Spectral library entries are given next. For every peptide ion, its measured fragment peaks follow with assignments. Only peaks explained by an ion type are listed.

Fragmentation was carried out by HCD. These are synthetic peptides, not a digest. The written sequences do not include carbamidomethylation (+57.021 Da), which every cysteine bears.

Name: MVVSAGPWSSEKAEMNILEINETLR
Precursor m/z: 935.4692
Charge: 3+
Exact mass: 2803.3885
| mass | Relative intensity | Annotation |
| ---: | ---: | ---: |
| 104.052 | 61 | imm(M) |
| 175.118 | 80 | y1 |
| 203.121 | 772 | a2 |
| 231.116 | 717 | b2 |
| 330.184 | 246 | b3 |
| 371.175 | 149 | int PWS |
| 389.251 | 43 | y3 |
| 399.205 | 76 | b4-18 |
| 417.215 | 93 | b4 |
| 470.239 | 135 | b5-18 |
| 488.254 | 50 | b5 |
| 518.294 | 43 | y4 |
| 545.277 | 83 | b6 |
| 632.337 | 278 | y5 |
| 730.347 | 45 | b14(2+) |
| 745.420 | 349 | y6 |
| 828.415 | 49 | b8 |
| 852.898 | 46 | b16(2+) |
| 874.461 | 646 | y7 |
| 909.434 | 120 | b17(2+) |
| 915.443 | 59 | b9 |
| 929.481 | 74 | precursor-18(3+) |
| 945.489 | 59 | y16(2+) |
| 987.546 | 1000 | y8 |
| 989.000 | 111 | y17(2+) |
| 1100.641 | 141 | y9 |
| 1122.056 | 68 | y19-17(2+) |
| 1130.569 | 605 | y19(2+) |
| 1150.079 | 67 | y20-18(2+) |
| 1150.564 | 124 | y20-17(2+) |
| 1159.085 | 822 | y20(2+) |
| 1194.603 | 366 | y21(2+) |
| 1214.677 | 222 | y10 |
| 1229.107 | 77 | y22-18(2+) |
| 1229.603 | 160 | y22-17(2+) |
| 1238.117 | 799 | y22(2+) |
| 1278.652 | 47 | y23-18(2+) |
| 1279.139 | 118 | y23-17(2+) |
| 1287.649 | 722 | y23(2+) |
| 1345.721 | 171 | y11 |
| 1459.688 | 49 | b14 |
| 1474.738 | 92 | y12 |
| 1545.789 | 156 | y13 |
| 1673.881 | 46 | y14 |
Certainty: very strong, 99%

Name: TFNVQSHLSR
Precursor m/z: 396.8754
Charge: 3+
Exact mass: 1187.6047
| mass | Relative intensity | Annotation |
| ---: | ---: | ---: |
| 101.071 | 91 | imm(Q) |
| 110.071 | 65 | imm(H) |
| 120.081 | 259 | imm(F) |
| 175.119 | 99 | y1 |
| 186.124 | 348 | int NV-28 |
| 214.118 | 118 | int NV |
| 221.128 | 1000 | a2 |
| 228.133 | 47 | int VQ |
| 249.123 | 131 | b2 |
| 256.651 | 36 | y4(2+) |
| 262.119 | 127 | int FN |
| 262.151 | 79 | y2 |
| 300.167 | 51 | y5(2+) |
| 338.181 | 117 | int SHL |
| 355.191 | 97 | y6-18(2+) |
| 355.685 | 136 | y6-17(2+) |
| 364.195 | 83 | y6(2+) |
| 375.237 | 140 | y3 |
| 413.730 | 202 | y7(2+) |
| 462.238 | 92 | b4 |
| 470.752 | 341 | y8(2+) |
| 512.292 | 108 | y4 |
| 544.287 | 83 | y9(2+) |
| 599.328 | 424 | y5 |
| 710.355 | 70 | y6-17 |
| 727.383 | 443 | y6 |
| 826.447 | 34 | y7 |
Certainty: very strong, 99%

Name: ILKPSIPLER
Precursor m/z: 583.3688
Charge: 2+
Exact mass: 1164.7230
| mass | Relative intensity | Annotation |
| ---: | ---: | ---: |
| 158.092 | 12 | y1-17 |
| 167.081 | 12 | int PS-18 |
| 173.128 | 20 | int SI-28 |
| 175.119 | 114 | y1 |
| 183.112 | 20 | int SI-18 |
| 183.149 | 17 | int IP-28 |
| 185.092 | 20 | int PS |
| 199.180 | 127 | a2 |
| 201.123 | 29 | int SI |
| 211.143 | 19 | int IP |
| 226.154 | 14 | int KP |
| 227.176 | 28 | b2 |
| 242.186 | 86 | int LK |
| 280.165 | 22 | int PSI-18 |
| 298.175 | 24 | int PSI |
| 340.186 | 17 | int PLE |
| 406.237 | 55 | y7(2+) |
| 461.279 | 16 | y8-18(2+) |
| 461.775 | 31 | y8-17(2+) |
| 470.284 | 73 | y8(2+) |
| 497.271 | 77 | y4-17 |
| 514.298 | 122 | y4 |
| 627.382 | 28 | y5 |
| 714.414 | 70 | y6 |
| 793.459 | 30 | y7-18 |
| 794.444 | 28 | y7-17 |
| 811.467 | 1000 | y7 |
| 939.561 | 85 | y8 |
Certainty: very strong, 99%